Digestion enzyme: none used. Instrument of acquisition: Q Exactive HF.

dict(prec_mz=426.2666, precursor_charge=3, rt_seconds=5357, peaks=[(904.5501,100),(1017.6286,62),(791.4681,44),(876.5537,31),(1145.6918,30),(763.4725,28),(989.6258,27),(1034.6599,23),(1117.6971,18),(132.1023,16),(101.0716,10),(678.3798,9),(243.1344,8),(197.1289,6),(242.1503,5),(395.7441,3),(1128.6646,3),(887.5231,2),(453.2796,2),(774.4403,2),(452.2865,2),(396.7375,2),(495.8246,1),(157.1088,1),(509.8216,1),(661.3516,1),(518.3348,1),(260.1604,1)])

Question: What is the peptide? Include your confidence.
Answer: RPRPGNILLQL
Confidence: high, 99%

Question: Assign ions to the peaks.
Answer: 101.07: Q immonium; 132.10: y1; 242.15: y2-H2O; 243.13: y2-NH3; 260.16: y2; 661.35: b6-NH3; 678.38: b6; 763.47: a7; 774.44: b7-NH3; 791.47: b7; 876.55: a8; 887.52: b8-NH3; 904.55: b8; 1017.63: b9; 1117.70: a10; 1128.66: b10-NH3; 1145.69: b10

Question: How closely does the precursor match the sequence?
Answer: The expected m/z is 426.2665, making the error +0.3 ppm.